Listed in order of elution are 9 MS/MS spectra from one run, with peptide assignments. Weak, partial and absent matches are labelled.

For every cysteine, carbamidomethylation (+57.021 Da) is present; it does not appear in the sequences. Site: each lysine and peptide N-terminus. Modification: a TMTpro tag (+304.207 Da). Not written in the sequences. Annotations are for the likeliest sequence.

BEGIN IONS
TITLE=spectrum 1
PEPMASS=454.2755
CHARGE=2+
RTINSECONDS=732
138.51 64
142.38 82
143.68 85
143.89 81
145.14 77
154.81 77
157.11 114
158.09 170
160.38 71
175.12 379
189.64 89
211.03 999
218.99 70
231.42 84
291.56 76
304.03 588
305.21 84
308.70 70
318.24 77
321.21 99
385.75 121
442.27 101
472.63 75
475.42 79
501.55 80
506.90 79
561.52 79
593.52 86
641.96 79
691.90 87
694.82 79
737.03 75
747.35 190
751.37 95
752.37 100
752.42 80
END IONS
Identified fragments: -
Peptide candidates: none found

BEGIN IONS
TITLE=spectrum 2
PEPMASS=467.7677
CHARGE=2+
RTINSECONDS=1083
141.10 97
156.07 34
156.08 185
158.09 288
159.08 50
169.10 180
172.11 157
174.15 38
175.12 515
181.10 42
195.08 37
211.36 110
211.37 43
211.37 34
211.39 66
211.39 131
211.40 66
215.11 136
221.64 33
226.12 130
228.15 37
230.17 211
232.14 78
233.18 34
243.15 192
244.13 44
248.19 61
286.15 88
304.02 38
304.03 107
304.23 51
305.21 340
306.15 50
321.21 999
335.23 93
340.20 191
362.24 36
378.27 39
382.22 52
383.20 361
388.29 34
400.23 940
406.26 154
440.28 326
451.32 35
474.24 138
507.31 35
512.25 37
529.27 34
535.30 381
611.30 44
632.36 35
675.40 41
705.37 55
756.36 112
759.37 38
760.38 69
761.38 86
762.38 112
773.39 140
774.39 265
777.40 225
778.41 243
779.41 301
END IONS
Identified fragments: -
Peptide candidates: no reliable match

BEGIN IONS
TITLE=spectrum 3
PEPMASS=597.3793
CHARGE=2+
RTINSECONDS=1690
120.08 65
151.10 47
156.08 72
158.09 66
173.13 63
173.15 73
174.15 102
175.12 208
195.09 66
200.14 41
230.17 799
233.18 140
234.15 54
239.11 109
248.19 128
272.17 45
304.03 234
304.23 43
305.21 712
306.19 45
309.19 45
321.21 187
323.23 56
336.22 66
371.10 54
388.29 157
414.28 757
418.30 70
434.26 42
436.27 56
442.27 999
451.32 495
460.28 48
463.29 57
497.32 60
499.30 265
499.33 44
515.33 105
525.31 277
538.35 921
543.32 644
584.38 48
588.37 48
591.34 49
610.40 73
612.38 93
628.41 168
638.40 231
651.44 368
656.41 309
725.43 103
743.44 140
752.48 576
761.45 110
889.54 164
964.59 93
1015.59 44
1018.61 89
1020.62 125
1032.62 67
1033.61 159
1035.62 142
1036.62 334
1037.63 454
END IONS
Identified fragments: -
Peptide candidates: no peptide assigned

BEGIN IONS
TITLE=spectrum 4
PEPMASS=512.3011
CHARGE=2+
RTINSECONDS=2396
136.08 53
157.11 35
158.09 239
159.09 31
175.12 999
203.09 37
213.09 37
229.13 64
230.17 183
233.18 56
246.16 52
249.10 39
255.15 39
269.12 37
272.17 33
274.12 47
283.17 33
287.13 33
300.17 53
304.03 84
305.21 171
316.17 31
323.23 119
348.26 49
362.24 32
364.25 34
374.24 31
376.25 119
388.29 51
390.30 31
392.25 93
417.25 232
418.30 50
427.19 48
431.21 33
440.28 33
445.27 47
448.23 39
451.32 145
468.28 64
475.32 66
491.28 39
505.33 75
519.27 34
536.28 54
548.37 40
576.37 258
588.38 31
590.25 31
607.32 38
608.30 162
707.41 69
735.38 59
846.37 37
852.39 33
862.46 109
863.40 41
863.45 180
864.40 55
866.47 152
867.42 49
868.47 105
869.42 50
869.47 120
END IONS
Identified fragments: y1 175.12; y2 246.16; y4 448.23; y5 519.27; b1 392.25; b2 505.33; b3 576.37; b4 707.41; y1-18 157.11; y1-17 158.09; y2-17 229.13; y3-17 300.17; y4-17 431.21; a1 364.25; a3 548.37; int(AMA) 274.12; int(IAM) 316.17; intact tag 305.21
Peptide candidates:
  SIAMAAR (confidence 0.99)
Precursor error: +0.9 ppm
From protein: Myosin-9 (Myh9, Q62812)
Order not shown by the fragments: none

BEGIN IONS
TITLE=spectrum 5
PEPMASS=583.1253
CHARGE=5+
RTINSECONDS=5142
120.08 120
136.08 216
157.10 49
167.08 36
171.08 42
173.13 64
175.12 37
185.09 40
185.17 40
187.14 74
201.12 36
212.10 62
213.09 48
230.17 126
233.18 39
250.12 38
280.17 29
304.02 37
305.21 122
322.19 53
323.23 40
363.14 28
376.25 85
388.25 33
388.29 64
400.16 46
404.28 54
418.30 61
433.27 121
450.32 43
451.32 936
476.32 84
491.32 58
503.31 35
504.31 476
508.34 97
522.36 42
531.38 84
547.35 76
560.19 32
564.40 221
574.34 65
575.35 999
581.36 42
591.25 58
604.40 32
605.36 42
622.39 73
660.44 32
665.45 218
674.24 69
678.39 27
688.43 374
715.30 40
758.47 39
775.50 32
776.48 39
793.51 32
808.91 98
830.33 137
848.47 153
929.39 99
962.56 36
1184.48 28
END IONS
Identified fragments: -
Peptide candidates: no reliable match

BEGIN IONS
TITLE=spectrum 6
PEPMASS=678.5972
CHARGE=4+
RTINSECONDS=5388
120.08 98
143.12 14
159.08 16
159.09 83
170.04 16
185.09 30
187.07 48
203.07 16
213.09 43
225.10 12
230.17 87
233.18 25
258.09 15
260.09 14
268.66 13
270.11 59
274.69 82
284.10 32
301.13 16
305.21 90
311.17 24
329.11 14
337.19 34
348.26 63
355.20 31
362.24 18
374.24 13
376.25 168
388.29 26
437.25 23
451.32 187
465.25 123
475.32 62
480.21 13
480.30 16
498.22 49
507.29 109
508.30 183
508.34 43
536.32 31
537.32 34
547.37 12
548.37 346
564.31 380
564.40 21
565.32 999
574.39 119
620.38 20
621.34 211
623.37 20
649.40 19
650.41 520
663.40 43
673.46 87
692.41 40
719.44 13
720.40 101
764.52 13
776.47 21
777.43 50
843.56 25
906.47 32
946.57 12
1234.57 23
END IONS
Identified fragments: -
Peptide candidates: no reliable match

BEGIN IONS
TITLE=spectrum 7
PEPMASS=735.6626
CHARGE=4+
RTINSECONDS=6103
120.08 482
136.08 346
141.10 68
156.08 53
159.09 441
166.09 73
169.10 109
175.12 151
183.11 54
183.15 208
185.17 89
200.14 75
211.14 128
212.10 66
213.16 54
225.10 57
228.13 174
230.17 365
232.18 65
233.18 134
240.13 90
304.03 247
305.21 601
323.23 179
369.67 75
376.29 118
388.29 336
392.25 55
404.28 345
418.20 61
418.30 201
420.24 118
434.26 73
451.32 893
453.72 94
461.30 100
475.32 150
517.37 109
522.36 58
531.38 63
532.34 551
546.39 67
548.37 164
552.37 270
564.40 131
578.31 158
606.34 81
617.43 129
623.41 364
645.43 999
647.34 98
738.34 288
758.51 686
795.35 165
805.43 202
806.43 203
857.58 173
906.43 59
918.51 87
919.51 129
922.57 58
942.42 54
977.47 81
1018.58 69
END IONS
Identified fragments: -
Peptide candidates: unknown

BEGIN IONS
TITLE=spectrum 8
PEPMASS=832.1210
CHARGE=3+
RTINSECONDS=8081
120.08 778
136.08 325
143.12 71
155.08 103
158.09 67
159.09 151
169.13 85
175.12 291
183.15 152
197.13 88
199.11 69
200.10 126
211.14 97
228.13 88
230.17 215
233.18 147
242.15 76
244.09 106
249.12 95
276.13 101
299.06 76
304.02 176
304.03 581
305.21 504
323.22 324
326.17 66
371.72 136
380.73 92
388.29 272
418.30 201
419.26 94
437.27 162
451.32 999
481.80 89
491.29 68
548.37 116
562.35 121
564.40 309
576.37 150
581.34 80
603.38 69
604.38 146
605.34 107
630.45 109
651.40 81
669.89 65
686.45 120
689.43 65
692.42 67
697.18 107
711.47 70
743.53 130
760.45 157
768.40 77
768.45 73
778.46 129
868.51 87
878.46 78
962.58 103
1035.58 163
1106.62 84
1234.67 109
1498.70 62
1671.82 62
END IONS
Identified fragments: -
Peptide candidates: no confident match

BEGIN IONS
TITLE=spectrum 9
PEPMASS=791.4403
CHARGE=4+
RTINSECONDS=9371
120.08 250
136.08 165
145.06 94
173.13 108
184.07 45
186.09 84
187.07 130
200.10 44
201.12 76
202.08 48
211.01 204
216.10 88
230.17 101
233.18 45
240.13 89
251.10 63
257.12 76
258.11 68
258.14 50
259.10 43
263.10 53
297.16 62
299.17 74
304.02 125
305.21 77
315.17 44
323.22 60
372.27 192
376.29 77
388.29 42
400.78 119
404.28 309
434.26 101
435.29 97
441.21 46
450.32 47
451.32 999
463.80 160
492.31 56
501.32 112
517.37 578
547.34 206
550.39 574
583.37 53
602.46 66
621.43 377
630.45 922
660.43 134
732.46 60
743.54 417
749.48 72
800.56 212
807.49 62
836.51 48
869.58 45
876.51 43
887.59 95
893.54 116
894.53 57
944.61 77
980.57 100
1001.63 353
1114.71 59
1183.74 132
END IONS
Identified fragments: -
Peptide candidates: unidentified

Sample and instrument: organism=Rattus norvegicus. Male Wistar rats were fed the direct thyroid toxicant propylthiouracil or the indirect toxicant phenytoin at two doses for 2 or 4 weeks, or 4 weeks plus 2 weeks recovery, with vehicle-diet controls, to study thyroid toxicity by multi-omics. Liver and thyroid proteomes were measured in TMTpro 16-plex mixes, each combining treatment groups, controls and a pooled reference. The runs here are the two fractions of one liver TMT mix. Recorded for this sample: strain: Wistar (RjHan:WI), male; material: liver; fraction: 1. Proteolytic enzyme: trypsin. Precursors were fragmented using HCD; instrument: Q Exactive HF.